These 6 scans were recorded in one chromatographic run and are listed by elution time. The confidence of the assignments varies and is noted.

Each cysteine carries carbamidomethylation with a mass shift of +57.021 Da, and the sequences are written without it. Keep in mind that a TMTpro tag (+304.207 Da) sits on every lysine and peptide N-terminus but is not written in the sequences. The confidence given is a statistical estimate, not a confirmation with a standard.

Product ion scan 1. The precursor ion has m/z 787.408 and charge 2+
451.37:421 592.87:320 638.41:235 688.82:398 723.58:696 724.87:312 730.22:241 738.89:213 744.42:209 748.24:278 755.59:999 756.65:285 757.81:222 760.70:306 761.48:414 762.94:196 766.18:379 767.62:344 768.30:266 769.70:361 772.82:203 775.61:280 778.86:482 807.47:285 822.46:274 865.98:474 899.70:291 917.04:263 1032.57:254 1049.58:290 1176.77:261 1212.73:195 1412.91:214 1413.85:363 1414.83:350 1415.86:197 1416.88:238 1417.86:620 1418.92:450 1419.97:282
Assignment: GYLECSALSNR
Certainty: good, 90%
Close rivals: none
Modified residues: only the fixed ones; Chemical formula: C60[13C]7H109N17[15N]2O22S; Explained intensity: 16%; Taxon: Homo sapiens; Order not shown by the fragments: C5-R11
Explained peaks:
451.37 421 ?
592.87 320 ?
638.41 235 b3
688.82 398 ?
723.58 696 ?
724.87 312 ?
730.22 241 ?
738.89 213 ?
744.42 209 ?
748.24 278 ?
755.59 999 ?
756.65 285 ?
757.81 222 ?
760.70 306 ?
761.48 414 ?
762.94 196 ?
766.18 379 ?
767.62 344 b4
768.30 266 ?
769.70 361 ?
772.82 203 ?
775.61 280 ?
778.86 482 precursor-18(2+)
807.47 285 y7
822.46 274 ?
865.98 474 ?
899.70 291 ?
917.04 263 ?
1032.57 254 y9-17
1049.58 290 y9
1176.77 261 ?
1212.73 195 y10
1412.91 214 ?
1413.85 363 ?
1414.83 350 ?
1415.86 197 ?
1416.88 238 ?
1417.86 620 ?
1418.92 450 ?
1419.97 282 ?

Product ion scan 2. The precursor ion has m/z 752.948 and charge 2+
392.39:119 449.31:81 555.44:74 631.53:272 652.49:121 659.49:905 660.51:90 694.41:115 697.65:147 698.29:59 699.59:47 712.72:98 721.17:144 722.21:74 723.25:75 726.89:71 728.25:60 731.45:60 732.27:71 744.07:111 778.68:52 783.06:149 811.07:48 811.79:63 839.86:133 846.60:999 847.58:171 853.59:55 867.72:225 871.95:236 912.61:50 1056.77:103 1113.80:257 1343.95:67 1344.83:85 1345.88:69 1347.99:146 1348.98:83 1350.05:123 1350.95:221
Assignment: SGPLPPPPPVSR
Certainty: good, 90%
Close rivals: none
Modified residues: only the fixed ones; Chemical formula: C63[13C]7H114N16[15N]2O18; Explained intensity: 56%; Taxon: Homo sapiens; Order not shown by the fragments: P3-L4, P8-R12
Explained peaks:
392.39 119 b1
449.31 81 b2
555.44 74 y5
631.53 272 a4
652.49 121 y6
659.49 905 b4
660.51 90 b4+i
694.41 115 ?
697.65 147 ?
698.29 59 ?
699.59 47 ?
712.72 98 ?
721.17 144 ?
722.21 74 ?
723.25 75 ?
726.89 71 ?
728.25 60 ?
731.45 60 y7-18
732.27 71 ?
744.07 111 precursor-18(2+)
778.68 52 ?
783.06 149 ?
811.07 48 ?
811.79 63 ?
839.86 133 ?
846.60 999 y8
847.58 171 y8+i
853.59 55 b6
867.72 225 ?
871.95 236 ?
912.61 50 ?
1056.77 103 y10
1113.80 257 y11
1343.95 67 ?
1344.83 85 ?
1345.88 69 ?
1347.99 146 ?
1348.98 83 ?
1350.05 123 ?
1350.95 221 ?

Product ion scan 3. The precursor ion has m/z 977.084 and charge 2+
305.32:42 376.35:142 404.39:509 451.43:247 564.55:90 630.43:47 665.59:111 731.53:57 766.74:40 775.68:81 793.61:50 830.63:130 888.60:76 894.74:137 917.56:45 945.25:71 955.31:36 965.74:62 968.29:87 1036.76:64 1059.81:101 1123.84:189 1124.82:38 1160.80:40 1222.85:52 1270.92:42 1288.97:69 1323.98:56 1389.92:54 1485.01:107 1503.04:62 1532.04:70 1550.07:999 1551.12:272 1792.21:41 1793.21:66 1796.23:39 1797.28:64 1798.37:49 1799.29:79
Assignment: VPETVSAATQTIK
Certainty: firm, 99%
Close rivals: none
Modified residues: only the fixed ones; Chemical formula: C74[13C]14H151N17[15N]4O27; Explained intensity: 88%; Taxon: Homo sapiens; Order not shown by the fragments: P2-E3
Explained peaks:
305.32 42 ?
376.35 142 a1
404.39 509 b1
451.43 247 y1
564.55 90 y2
630.43 47 b3
665.59 111 y3
731.53 57 b4
766.74 40 y12-18(2+)
775.68 81 y4-18 or y12(2+)
793.61 50 y4
830.63 130 b5
888.60 76 ?
894.74 137 y5
917.56 45 b6
945.25 71 ?
955.31 36 ?
965.74 62 y6
968.29 87 precursor-18(2+)
1036.76 64 y7
1059.81 101 b8
1123.84 189 y8
1124.82 38 y8+i
1160.80 40 b9
1222.85 52 y9
1270.92 42 b10-18
1288.97 69 b10
1323.98 56 y10
1389.92 54 b11
1485.01 107 b12-18
1503.04 62 b12
1532.04 70 y12-18
1550.07 999 y12
1551.12 272 y12+i
1792.21 41 ?
1793.21 66 ?
1796.23 39 ?
1797.28 64 ?
1798.37 49 ?
1799.29 79 ?

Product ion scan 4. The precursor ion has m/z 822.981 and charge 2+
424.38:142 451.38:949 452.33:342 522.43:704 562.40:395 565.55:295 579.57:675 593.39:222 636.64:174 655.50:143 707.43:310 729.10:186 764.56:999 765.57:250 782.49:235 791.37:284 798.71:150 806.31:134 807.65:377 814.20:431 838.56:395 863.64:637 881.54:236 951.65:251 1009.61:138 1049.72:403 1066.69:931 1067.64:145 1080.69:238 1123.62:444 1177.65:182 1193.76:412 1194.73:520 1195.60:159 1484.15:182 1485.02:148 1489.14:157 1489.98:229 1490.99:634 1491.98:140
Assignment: FLASDLDQK
Certainty: firm, 99%
Close rivals: none
Modified residues: only the fixed ones; Chemical formula: C62[13C]14H123N13[15N]4O22; Explained intensity: 49%; Taxon: Homo sapiens; Order not shown by the fragments: S4-D5
Explained peaks:
424.38 142 a1
451.38 949 y1
452.33 342 ?
522.43 704 ?
562.40 395 y2-17
565.55 295 b2
579.57 675 y2
593.39 222 ?
636.64 174 b3
655.50 143 ?
707.43 310 ?
729.10 186 ?
764.56 999 ?
765.57 250 ?
782.49 235 ?
791.37 284 ?
798.71 150 ?
806.31 134 ?
807.65 377 y4
814.20 431 precursor-18(2+)
838.56 395 b5
863.64 637 ?
881.54 236 ?
951.65 251 b6
1009.61 138 y6
1049.72 403 ?
1066.69 931 b7
1067.64 145 b7+i
1080.69 238 y7
1123.62 444 ?
1177.65 182 b8-17
1193.76 412 y8
1194.73 520 b8
1195.60 159 b8+i
1484.15 182 ?
1485.02 148 ?
1489.14 157 ?
1489.98 229 ?
1490.99 634 ?
1491.98 140 ?

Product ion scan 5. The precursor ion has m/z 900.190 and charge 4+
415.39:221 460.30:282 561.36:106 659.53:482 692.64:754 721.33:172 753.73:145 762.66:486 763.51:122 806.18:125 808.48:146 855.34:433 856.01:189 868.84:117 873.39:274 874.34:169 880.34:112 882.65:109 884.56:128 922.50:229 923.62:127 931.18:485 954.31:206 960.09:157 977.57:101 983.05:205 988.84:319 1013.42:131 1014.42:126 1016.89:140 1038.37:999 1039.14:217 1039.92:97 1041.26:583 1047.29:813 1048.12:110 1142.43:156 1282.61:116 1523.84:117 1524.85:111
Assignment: RRPDHPDFDASTLYVPEDFLNSCTPGMR
Certainty: good, 90%
Close rivals: none
Modified residues: only the fixed ones; Chemical formula: C150[13C]7H238N42[15N]2O49S2; Explained intensity: 69%; Taxon: Homo sapiens; Order not shown by the fragments: R1-D4, H5-Y14, P16-D18, P25-R28
Explained peaks:
415.39 221 b4(2+)
460.30 282 y4
561.36 106 y5
659.53 482 b14(3+)
692.64 754 b15(3+)
721.33 172 y6
753.73 145 ?
762.66 486 y13(2+)
763.51 122 ?
806.18 125 b18(3+)
808.48 146 y7
855.34 433 b19(3+)
856.01 189 ?
868.84 117 ?
873.39 274 ?
874.34 169 ?
880.34 112 ?
882.65 109 ?
884.56 128 y15-18(2+)
922.50 229 y8
923.62 127 y8+i
931.18 485 b21(3+)
954.31 206 ?
960.09 157 b22(3+)
977.57 101 ?
983.05 205 ?
988.84 319 b14(2+)
1013.42 131 b23(3+)
1014.42 126 ?
1016.89 140 ?
1038.37 999 b15(2+)
1039.14 217 ?
1039.92 97 ?
1041.26 583 ?
1047.29 813 b24(3+)
1048.12 110 ?
1142.43 156 ?
1282.61 116 b19(2+)
1523.84 117 y13
1524.85 111 y13+i

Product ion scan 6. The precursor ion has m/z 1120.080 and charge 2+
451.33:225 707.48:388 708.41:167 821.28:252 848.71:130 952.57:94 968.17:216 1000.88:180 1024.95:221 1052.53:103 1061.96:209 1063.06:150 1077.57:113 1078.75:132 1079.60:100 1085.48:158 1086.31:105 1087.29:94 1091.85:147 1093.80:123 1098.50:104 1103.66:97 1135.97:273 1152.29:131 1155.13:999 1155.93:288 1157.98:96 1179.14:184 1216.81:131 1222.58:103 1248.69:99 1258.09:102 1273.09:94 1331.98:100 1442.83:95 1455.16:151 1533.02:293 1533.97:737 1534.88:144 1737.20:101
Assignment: EASDPFSLNELLDELSR
Certainty: tentative, 60%
Close rivals: another sequence or form (tentative, 40%)
Explained peaks:
451.33 225 ?
707.48 388 b4
708.41 167 b4+i
821.28 252 ?
848.71 130 ?
952.57 94 ?
968.17 216 ?
1000.88 180 ?
1024.95 221 ?
1052.53 103 ?
1061.96 209 ?
1063.06 150 ?
1077.57 113 ?
1078.75 132 ?
1079.60 100 ?
1085.48 158 ?
1086.31 105 ?
1087.29 94 ?
1091.85 147 ?
1093.80 123 ?
1098.50 104 ?
1103.66 97 ?
1135.97 273 ?
1152.29 131 ?
1155.13 999 ?
1155.93 288 ?
1157.98 96 ?
1179.14 184 ?
1216.81 131 ?
1222.58 103 ?
1248.69 99 b9-17
1258.09 102 ?
1273.09 94 ?
1331.98 100 ?
1442.83 95 ?
1455.16 151 ?
1533.02 293 y13
1533.97 737 ?
1534.88 144 ?
1737.20 101 ?

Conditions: The material is from Homo sapiens. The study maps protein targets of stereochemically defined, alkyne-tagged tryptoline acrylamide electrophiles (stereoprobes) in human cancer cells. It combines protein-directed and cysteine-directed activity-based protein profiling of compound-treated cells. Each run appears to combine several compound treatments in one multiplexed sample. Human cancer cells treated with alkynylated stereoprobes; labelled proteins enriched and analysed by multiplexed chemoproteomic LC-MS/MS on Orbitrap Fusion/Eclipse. Conditions of this sample: strain: Ramos; material: cells. The proteins had been digested by trypsin. Fragmentation was carried out by CID. Fragments were measured at unit resolution, so match them within 0.5 m/z.